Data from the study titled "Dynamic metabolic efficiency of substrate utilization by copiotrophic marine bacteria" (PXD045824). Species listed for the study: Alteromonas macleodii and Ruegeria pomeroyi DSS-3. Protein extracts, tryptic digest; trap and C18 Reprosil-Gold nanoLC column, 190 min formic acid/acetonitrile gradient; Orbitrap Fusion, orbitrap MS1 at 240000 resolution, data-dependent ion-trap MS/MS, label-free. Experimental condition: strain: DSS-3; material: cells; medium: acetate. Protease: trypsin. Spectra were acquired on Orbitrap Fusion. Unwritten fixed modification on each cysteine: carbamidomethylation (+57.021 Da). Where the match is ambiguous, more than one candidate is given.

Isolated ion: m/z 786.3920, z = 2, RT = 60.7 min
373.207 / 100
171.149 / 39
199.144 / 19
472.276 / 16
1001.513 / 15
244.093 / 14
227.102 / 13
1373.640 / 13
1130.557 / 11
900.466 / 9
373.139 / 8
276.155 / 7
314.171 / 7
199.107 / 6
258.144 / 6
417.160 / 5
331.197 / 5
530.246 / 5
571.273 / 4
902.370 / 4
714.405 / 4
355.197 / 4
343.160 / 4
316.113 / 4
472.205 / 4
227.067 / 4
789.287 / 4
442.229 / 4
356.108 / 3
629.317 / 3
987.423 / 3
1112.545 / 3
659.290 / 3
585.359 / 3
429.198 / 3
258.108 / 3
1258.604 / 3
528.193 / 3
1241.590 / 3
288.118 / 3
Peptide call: VVDQETGEEIVPEK
Match confidence: 0.99
Calculated monoisotopic mass: 1570.7726 Da; Error: -2.0 ppm; Cleavages seen: 10 of 13; Taxon: Ruegeria pomeroyi; Neutral mass: 1570.769 Da; Order taken from the database: G7-E8, E13-K14
Labelled peaks: [(276.155, "y2"), (373.207, "y3"), (472.276, "y4"), (585.359, "y5"), (714.405, "y6"), (900.466, "y8"), (1001.513, "y9"), (1130.557, "y10"), (1258.604, "y11"), (1373.640, "y12"), (199.144, "b2"), (314.171, "b3"), (442.229, "b4"), (571.273, "b5"), (987.423, "b9"), (258.144, "y2-H2O"), (355.197, "y3-H2O"), (1112.545, "y10-H2O"), (1241.590, "y11-NH3"), (171.149, "a2"), (199.107, "int(PE-CO)"), (227.102, "int(PE)"), (244.093, "int(DQ)"), (258.108, "int(QE)"), (288.118, "int(ETG)"), (316.113, "int(GEE)"), (343.160, "int(VDQ)"), (417.160, "int(ETGE)"), (429.198, "int(GEEI)"), (472.205, "int(VDQE)")]